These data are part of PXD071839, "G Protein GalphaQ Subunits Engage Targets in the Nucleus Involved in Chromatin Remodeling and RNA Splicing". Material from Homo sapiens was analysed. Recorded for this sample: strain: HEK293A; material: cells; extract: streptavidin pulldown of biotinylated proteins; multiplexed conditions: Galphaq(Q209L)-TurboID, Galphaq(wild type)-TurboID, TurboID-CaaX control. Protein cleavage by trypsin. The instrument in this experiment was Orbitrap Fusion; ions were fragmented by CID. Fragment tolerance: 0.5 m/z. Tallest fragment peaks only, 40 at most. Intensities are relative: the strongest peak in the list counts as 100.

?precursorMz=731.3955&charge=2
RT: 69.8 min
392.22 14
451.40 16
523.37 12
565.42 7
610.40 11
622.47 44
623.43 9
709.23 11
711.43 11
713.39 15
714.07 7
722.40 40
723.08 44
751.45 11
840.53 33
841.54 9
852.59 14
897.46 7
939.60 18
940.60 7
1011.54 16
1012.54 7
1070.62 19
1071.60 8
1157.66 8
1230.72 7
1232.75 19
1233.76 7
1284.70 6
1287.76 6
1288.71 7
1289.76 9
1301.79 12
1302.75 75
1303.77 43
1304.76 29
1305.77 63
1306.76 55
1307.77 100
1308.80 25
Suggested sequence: [TMTpro]-SMSTEGNK[TMTpro]
Assignment confidence: 99%
Also possible: -
Modified residues: a TMTpro tag on the N-terminus and a TMTpro tag on K8
Chemical formula: C48[13C]14H106N12[15N]4O21S
Share of listed intensity explained: 36%
Backbone bonds with an ion: 7 of 7
Residues whose order the peaks leave open: none
Ion assignments: 392.22 = b1 | 451.40 = y1 | 523.37 = b2 | 565.42 = y2 | 610.40 = b3 | 622.47 = y3 | 623.43 = y3 M+1 | 711.43 = b4 | 722.40 = prec-H2O++ | 751.45 = y4 | 840.53 = b5 | 841.54 = b5 M+1 | 852.59 = y5 | 897.46 = b6 | 939.60 = y6 | 940.60 = y6 M+1 | 1011.54 = b7 | 1012.54 = b7 M+1 | 1070.62 = y7 | 1071.60 = y7 M+1